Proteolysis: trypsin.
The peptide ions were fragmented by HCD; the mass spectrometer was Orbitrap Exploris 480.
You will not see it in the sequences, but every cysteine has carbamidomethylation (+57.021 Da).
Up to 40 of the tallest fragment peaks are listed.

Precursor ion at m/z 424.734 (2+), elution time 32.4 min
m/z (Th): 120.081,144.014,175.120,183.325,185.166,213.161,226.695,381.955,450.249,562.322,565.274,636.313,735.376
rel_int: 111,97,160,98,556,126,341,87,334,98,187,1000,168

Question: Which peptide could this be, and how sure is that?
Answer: LVADFQR
Confidence: secure

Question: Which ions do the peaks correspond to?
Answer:
* 175.120 = y1 +R
* 450.249 = y3 +FQ
* 565.274 = y4 +D
* 636.313 = y5 +A
* 735.376 = y6 +V
* 213.161 = b2 +LV
* 185.166 = a2
* 120.081 = imm(F)

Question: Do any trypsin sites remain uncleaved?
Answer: Zero missed sites.